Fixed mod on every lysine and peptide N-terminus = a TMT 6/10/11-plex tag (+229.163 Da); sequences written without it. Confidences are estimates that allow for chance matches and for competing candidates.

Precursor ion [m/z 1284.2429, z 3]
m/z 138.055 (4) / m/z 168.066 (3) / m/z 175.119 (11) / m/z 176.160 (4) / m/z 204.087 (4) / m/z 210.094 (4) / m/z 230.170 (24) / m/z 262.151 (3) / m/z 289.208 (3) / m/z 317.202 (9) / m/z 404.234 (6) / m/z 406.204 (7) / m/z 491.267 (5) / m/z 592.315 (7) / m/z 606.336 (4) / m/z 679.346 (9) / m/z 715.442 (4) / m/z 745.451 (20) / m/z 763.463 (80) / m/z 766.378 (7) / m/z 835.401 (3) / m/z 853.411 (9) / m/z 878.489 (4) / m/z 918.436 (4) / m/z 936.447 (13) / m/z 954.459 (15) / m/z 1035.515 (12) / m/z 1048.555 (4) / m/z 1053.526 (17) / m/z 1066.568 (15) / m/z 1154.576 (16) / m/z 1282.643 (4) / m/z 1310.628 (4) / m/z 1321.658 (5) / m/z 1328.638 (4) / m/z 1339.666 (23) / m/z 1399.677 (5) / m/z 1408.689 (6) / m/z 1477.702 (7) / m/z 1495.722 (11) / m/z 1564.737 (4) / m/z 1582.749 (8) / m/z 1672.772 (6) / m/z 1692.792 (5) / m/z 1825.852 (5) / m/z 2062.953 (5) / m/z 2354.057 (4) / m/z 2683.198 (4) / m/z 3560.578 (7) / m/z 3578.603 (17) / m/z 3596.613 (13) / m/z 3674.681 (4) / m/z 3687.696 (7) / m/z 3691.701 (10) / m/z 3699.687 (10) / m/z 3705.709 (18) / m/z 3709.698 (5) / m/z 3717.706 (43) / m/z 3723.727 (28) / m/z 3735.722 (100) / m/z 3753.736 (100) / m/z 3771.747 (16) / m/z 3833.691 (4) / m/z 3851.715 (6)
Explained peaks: {"y5": 763.46, "tag ion": 230.17, "y11": 1339.67, "y5-18": 745.45, "b9": 1053.53, "b33-98": 3578.60, "b10": 1154.58, "b8": 954.46, "y8": 1066.57, "b8-18": 936.45, "b9-18": 1035.52, "y13-98": 1495.72, "y1": 175.12, "b5": 679.35, "b1": 317.20, "b7": 853.41, "y14-98": 1582.75, "y4": 406.20, "b4": 592.32, "b6": 766.38, "b2": 404.23, "b16": 1672.77, "y12-98": 1408.69, "b3": 491.27, "b13": 1399.68, "y11-18": 1321.66, "y6": 878.49, "b12": 1328.64, "b12-18": 1310.63, "y8-18": 1048.56, "y10": 1282.64, "y21-98": 2354.06, "b7-18": 835.40, "y2": 262.15, "a1": 289.21}
Candidate peptides:
1. SSSTSSSTVTSSAGSEQQNQSSS(ph)GSESTDKGSSR, 95%
Matched intensity: 48%
Order not fixed by the main ion series: G14-E16, Q17-S23, S25-E26, S27-T28, G31-S32

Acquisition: Sampled organism(s): Homo sapiens. Sample conditions: strain: SPC2 induced pluripotent stem cell line; material: iPSC-derived alveolar epithelial type 2 cells; time: day 113 of differentiation; medium: CK+DCI medium, 3D Matrigel alveolospheres. Enzyme used for proteolysis: trypsin. The peptides were measured on Q Exactive HF-X. Multiply charged fragments may be listed at their singly charged m/z, since the data were charge-deconvoluted.